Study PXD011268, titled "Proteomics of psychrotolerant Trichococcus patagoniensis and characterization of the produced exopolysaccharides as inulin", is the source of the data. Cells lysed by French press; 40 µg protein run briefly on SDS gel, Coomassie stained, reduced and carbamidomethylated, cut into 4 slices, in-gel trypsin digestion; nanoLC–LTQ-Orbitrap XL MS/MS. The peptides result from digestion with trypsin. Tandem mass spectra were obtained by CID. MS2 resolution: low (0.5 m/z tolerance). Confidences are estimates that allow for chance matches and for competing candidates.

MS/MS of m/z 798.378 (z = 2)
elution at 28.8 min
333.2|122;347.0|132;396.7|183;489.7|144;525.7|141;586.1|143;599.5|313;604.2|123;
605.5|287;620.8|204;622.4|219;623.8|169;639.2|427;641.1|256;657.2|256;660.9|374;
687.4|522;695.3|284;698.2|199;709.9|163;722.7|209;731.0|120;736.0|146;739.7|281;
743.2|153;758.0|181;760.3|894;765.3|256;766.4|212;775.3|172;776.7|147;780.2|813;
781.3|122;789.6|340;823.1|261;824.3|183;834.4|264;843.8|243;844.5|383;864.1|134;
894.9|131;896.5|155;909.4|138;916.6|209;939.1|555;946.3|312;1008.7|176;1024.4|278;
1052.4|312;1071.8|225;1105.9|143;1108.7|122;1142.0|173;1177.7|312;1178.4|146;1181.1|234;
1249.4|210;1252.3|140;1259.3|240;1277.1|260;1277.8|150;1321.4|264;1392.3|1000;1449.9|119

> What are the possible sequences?
* ETIAELDYDQVDKG (near certain)

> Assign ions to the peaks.
639.2 is b6-18 | 657.2 is b6 | 660.9 is y6 | 939.1 is y8 | 1052.4 is y9 | 1178.4 is b10 | 1181.1 is y10 | 1252.3 is y11 | 1259.3 is b11-18 | 1392.3 is b12

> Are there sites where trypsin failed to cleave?
Missed cleavage count: 1; located after K13.

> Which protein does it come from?
Transcription termination/antitermination protein NusG (nusG, A0A2T5IJC4), residues 169 to 182.